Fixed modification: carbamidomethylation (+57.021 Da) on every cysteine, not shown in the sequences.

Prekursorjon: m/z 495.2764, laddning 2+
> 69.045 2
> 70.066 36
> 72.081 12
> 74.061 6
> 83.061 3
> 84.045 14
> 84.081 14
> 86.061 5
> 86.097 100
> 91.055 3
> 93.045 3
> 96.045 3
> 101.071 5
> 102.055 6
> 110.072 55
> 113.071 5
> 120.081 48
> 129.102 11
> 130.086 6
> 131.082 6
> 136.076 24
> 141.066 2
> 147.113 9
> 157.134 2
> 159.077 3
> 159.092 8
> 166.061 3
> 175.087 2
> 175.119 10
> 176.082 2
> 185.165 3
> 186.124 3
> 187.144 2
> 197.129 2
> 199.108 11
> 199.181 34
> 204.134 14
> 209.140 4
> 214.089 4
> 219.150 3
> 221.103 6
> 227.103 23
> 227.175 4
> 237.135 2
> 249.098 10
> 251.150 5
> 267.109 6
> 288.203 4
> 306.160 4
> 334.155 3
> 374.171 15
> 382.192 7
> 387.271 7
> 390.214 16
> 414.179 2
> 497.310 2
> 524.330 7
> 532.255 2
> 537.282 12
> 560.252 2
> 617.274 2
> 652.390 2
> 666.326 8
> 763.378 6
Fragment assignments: Imm-P (70.07), Imm-E-H2O (84.05), Imm-K-NH3 (84.08), Imm-L/I (86.10), Imm-E (102.06), Imm-F (120.08), y1-H2O (129.10), y1-NH3 (130.09), y1 (147.11), Imm-W (159.09), y2-H2O (186.12), int PE-CO (199.11), a2 (199.18), y2 (204.13), int PE (227.10), b2 (227.18), int FW-CO (306.16), int FW (334.16), int PEF (374.17), y6++ (382.19), y3 (390.21), y4 (537.28), int PEFW (560.25), int PEFWG (617.27), y5 (666.33), y6 (763.38)
Rank 1: LLPEFWGK
Confidence: confident
Modifications: none; Molecular formula: C50H72N10O11; Explained intensity: 64%; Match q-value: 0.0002; Neutral mass: 988.538 Da

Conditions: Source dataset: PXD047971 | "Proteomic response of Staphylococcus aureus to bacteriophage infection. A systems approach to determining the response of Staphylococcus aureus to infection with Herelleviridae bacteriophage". Organism of origin: Staphylococcus aureus. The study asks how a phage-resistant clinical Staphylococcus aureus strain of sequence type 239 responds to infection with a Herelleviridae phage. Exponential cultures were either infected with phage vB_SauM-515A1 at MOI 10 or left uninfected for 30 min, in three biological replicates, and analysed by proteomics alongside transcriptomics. Conditions of this sample: strain: SA191REV (sequence type 239); material: cells; medium: LB. Protein digestion was performed with trypsin. Instrument for these spectra: Q Exactive HF.